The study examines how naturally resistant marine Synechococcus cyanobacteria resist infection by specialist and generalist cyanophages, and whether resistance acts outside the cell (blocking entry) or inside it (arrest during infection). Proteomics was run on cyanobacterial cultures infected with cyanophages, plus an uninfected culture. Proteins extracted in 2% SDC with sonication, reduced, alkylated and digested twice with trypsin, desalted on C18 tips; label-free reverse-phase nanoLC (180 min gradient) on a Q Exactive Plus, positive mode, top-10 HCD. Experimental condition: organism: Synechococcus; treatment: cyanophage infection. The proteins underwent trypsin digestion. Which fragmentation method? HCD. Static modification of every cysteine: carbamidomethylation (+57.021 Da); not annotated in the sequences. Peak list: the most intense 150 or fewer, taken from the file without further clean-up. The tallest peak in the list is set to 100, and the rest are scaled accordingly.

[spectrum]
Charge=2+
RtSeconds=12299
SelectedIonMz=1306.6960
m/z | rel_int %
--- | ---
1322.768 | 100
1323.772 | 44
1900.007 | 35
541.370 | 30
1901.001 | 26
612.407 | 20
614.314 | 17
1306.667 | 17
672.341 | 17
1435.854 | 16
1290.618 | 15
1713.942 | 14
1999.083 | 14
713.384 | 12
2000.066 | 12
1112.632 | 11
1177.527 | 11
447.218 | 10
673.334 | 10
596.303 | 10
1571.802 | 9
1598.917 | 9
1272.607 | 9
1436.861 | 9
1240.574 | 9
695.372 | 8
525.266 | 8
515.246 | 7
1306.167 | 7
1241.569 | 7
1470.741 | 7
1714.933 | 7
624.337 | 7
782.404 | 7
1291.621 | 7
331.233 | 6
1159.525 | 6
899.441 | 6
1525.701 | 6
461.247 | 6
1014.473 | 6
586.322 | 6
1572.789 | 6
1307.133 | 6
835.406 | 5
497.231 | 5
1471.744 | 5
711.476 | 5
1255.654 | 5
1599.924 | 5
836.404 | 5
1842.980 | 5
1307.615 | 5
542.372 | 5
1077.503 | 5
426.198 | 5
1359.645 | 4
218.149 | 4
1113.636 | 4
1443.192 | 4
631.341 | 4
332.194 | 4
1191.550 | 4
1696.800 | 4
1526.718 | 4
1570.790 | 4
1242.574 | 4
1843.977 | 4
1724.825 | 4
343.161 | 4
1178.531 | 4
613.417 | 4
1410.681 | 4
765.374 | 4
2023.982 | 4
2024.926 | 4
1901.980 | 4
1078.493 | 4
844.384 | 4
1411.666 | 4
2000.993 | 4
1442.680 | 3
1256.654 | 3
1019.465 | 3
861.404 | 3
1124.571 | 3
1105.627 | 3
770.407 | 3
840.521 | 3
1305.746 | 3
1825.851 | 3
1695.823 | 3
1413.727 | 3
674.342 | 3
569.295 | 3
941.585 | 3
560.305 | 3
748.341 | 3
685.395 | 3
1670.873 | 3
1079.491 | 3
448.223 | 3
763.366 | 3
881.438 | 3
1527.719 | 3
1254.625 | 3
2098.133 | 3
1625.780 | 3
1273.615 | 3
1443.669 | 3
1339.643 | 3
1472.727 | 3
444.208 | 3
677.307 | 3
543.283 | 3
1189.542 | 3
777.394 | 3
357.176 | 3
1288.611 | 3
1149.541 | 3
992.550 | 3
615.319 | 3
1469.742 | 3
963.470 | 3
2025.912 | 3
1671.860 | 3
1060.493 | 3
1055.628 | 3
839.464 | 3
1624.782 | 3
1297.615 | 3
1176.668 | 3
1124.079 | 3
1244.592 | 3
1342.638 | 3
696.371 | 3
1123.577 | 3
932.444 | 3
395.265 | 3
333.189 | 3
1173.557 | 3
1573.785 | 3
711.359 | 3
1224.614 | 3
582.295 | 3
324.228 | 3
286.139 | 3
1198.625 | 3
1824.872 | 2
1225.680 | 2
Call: ASLGGEVVGEDYLPLGNTEVAPIIAK - 0.99
Mods: none
Molecular formula: C117H190N28O39
Theoretical neutral mass: 2611.3745 Da
Bonds covered: 15 of 25
Neutral mass: 2611.377 Da
Assigned peaks:
218.149,y2
331.233,y3
541.370,y5
612.407,y6
711.476,y7
840.521,y8
1112.632,y11
1322.768,y13
1435.854,y14
1598.917,y15
1713.942,y16
1842.980,y17
1900.007,y18
1999.083,y19
2098.133,y20
515.246,b6
614.314,b7
713.384,b8
770.407,b9
899.441,b10
1014.473,b11
1177.527,b12
1290.618,b13
2000.993,b20
497.231,b6-H2O
596.303,b7-H2O
695.372,b8-H2O
881.438,b10-H2O
1159.525,b12-H2O
1272.607,b13-H2O
586.322,a7
1149.541,a12
286.139,int(GEV)
324.228,int(LPL)
343.161,int(GGEV)
357.176,int(LGGE)
395.265,int(APII)
444.208,int(NTEV)
542.372,y5 isotope
615.319,b7 isotope
696.371,b8-H2O isotope
1113.636,y11 isotope
1178.531,b12 isotope
1273.615,b13-H2O isotope
1291.621,b13 isotope
1323.772,y13 isotope
1436.861,y14 isotope
1599.924,y15 isotope
1714.933,y16 isotope
1843.977,y17 isotope
1901.001,y18 isotope